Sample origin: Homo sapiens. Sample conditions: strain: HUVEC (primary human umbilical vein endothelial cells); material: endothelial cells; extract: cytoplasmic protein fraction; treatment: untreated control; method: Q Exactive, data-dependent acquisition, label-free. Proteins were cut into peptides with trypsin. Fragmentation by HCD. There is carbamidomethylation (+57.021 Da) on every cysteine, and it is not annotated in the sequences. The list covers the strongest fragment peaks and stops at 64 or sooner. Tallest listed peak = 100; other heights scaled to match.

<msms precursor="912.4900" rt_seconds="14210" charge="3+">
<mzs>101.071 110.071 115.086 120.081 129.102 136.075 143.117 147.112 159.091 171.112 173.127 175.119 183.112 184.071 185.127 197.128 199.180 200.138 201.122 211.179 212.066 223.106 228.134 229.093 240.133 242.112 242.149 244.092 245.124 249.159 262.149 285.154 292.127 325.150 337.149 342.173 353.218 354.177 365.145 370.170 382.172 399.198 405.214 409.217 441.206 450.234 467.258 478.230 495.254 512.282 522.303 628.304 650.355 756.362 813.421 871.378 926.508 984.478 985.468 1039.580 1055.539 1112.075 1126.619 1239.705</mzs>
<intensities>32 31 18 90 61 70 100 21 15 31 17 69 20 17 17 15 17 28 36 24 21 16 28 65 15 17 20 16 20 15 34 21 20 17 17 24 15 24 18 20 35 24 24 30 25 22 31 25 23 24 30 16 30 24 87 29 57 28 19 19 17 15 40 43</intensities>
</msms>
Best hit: GLNNLLDENRIQDLSLLYQLFSR as its M+1 isotope - highly likely
PTMs: none | Molecular formula: C121H196N34O38 | Share of listed intensity explained: 66% | Bonds covered: 15 of 22 | Protein match: Cullin-4B (CUL4B, Q13620) | Species: Homo sapiens | Measured neutral mass: 2734.448 Da (M+1 peak) | Order not fixed by the main ion series: G1-L2, D7-D13
Explained peaks: imm Q at 101.07 | imm F at 120.08 | imm Y at 136.08 | a2 at 143.12 | b2 at 171.11 | internal LS-CO at 173.13 | y1 at 175.12 | internal LS-H2O at 183.11 | internal LN-CO at 200.14 | internal LS at 201.12 | internal LN at 228.13 | internal NN at 229.09 | internal IQ at 242.15 | internal EN at 244.09 | y2-NH3 at 245.12 | y2 at 262.15 | b3 at 285.15 | internal YQ at 292.13 | internal LNN at 342.17 | b4-NH3 at 382.17 | b4 at 399.20 | internal LYQ at 405.21 | y3 at 409.22 | b5-NH3 at 495.25 | b5 at 512.28 | y4 at 522.30 | y5 at 650.36 | y6 at 813.42 | y7 at 926.51 | y8 at 1039.58 | y17^2 at 1055.54 | y18^2 at 1112.08 | y9 at 1126.62 | y10 at 1239.71